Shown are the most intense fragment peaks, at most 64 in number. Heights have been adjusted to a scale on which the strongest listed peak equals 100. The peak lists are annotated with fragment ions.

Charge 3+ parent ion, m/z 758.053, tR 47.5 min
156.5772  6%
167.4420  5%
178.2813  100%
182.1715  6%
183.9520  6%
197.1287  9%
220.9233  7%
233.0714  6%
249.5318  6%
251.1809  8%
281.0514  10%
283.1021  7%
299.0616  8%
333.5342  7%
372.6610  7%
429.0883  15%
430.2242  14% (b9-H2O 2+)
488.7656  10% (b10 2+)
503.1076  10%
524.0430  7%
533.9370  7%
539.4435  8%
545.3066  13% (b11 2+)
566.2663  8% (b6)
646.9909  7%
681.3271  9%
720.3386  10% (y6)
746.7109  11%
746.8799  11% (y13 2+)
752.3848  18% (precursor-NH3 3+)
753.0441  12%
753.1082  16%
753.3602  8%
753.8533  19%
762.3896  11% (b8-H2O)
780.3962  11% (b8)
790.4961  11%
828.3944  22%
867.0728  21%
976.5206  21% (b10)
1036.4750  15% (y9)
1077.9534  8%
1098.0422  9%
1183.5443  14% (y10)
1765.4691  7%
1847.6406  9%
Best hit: QHAASAITPVIFTNTSEEDLK
Confidence in the match: strong
Not ruled out: n/a
Chemical formula: C99H158N26O35 | Calculated mass: 2271.1383 Da | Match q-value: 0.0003 | Protein match: PTS system glucosamine-specific EIICBA component (gamP, P39816) | Organism: Bacillus subtilis | Observed mass: 2271.137 Da

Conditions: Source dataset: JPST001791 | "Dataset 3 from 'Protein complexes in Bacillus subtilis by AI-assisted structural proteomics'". Sample source (organism): Bacillus subtilis subsp. subtilis str. 168. Conditions of this sample: strain: 168; material: cells, soluble proteome; treatment: in-cell crosslinking with DSSO; extract: crosslinked peptides enriched by cation exchange and size exclusion chromatography. The proteins were cleaved with trypsin. For these measurements the instrument was Orbitrap Fusion Lumos.